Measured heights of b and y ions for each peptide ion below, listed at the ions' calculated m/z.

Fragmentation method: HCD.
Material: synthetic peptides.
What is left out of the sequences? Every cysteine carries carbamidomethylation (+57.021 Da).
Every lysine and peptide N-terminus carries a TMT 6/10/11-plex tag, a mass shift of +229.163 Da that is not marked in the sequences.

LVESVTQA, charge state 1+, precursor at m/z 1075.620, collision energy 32
218.114 = 2% = y2
319.161 = 4% = y3
343.254 = 70% = b1
442.323 = 58% = b2
571.365 = 79% = b3
658.397 = 100% = b4
733.373 = 1% = y7
757.466 = 66% = b5
858.513 = 40% = b6
986.572 = 20% = b7

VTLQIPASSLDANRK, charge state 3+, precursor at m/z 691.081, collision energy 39
266.692 = 2% = y2²⁺
323.714 = 2% = y3²⁺
329.239 = 53% = b1
359.232 = 98% = y4²⁺
376.276 = 23% = y1
416.746 = 5% = y5²⁺
430.286 = 42% = b2
473.288 = 2% = y6²⁺
516.804 = 2% = y7²⁺
543.370 = 42% = b3
560.320 = 9% = y8²⁺
644.365 = 67% = y10²⁺
671.429 = 100% = b4
700.907 = 14% = y11²⁺
717.457 = 21% = y4
764.936 = 5% = y12²⁺
784.513 = 42% = b5
821.478 = 5% = y13²⁺
832.484 = 5% = y5
872.002 = 12% = y14²⁺
945.568 = 2% = y6
1032.600 = 2% = y7
1119.632 = 5% = y8
1190.669 = 5% = y9
1287.722 = 28% = y10

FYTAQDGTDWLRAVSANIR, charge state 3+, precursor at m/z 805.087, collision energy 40
175.119 = 100% = y1
288.203 = 9% = y2
377.239 = 46% = b1
473.283 = 6% = y4
540.302 = 36% = b2
560.315 = 23% = y5
593.346 = 85% = y10²⁺
641.350 = 38% = b3
650.860 = 6% = y11²⁺
659.383 = 25% = y6
712.387 = 27% = b4
729.894 = 75% = y13²⁺
730.421 = 93% = y7
840.445 = 20% = b5
851.437 = 5% = y15²⁺
937.479 = 9% = y17²⁺
955.472 = 41% = b6
970.989 = 8% = b15²⁺
1019.011 = 12% = y18²⁺
1063.529 = 9% = b17²⁺
1113.541 = 6% = b8
1228.568 = 33% = b9